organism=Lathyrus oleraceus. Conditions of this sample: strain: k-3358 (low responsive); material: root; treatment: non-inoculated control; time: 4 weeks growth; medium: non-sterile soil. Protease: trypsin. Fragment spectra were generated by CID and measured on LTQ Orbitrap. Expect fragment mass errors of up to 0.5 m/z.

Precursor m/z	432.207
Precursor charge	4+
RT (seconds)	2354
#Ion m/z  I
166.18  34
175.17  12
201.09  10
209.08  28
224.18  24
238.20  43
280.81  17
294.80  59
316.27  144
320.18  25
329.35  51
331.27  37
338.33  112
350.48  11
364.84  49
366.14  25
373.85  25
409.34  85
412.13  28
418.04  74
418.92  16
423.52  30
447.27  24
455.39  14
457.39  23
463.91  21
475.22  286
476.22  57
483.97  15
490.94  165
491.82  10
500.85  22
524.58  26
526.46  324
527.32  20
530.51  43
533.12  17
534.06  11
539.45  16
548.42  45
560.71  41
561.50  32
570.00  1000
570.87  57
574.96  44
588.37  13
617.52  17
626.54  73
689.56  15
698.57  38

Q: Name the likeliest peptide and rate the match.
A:
  HAEHISAYGEGNERR - confident

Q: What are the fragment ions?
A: 209.08 is b2; 316.27 is y5²⁺; 320.18 is b3-H2O; 331.27 is y2; 338.33 is b6²⁺ or b3; 373.85 is b7²⁺; 409.34 is y7²⁺; 475.22 is b4; 476.22 is b4 isotope; 490.94 is y8²⁺; 526.46 is y9²⁺; 548.42 is b10²⁺; 570.00 is y10²⁺; 626.54 is y11²⁺; 698.57 is b13²⁺

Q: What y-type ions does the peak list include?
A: y2, y5, y7, y8, y9, y10 and y11.

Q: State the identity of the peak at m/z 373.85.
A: m/z 373.85 corresponds to b7²⁺, i.e. the first 7 residues (HAEHISA), charge 2+.

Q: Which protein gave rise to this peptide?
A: Glutamine synthetase (gs, A1IVX1, Pisum sativum), residues 277 to 291; the same sequence is also encoded elsewhere (other genes: 1).